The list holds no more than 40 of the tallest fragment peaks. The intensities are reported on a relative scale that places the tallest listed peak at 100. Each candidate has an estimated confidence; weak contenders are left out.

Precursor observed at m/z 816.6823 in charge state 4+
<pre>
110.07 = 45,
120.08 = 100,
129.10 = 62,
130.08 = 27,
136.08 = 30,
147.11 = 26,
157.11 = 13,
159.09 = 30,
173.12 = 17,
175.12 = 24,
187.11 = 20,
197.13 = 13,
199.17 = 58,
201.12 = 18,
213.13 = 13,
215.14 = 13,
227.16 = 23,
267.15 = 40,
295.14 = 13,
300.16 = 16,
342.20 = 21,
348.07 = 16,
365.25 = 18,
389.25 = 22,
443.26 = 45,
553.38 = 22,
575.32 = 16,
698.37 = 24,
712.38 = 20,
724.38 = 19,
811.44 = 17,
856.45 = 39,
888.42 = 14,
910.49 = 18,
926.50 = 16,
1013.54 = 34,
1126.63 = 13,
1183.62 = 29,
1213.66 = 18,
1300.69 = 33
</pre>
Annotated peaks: [(389.25, "y3"), (575.32, "y5"), (712.38, "y6"), (926.50, "y8"), (1013.54, "y9"), (1126.63, "y10"), (1213.66, "y11"), (1300.69, "y12"), (342.20, "b3"), (157.11, "y1-H2O"), (300.16, "int IDA"), (110.07, "H immonium")]
Assignment: IIDAITSAVNHIDDITGTLSSLSTLHAN[Deamidated]TLR
How sure: fairly confident
Mods: deamidation on N28
Explained intensity: 25%
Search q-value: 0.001
Observed mass: 3262.700 Da

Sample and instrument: The sample comes from Acipenser baerii. Proteomic characterisation of seminal plasma from mature male Siberian sturgeon after hormone-induced spermiation, combining gel-free LC-MS/MS with 2DE and blue native/SDS-PAGE. There are no experimental groups; six males were sampled and each sample was acquired over several MS1 scan ranges. Experimental condition: material: seminal plasma; treatment: LH-RH injection. Peptides were generated by digestion with trypsin. The measurements were made on Orbitrap Exploris 480.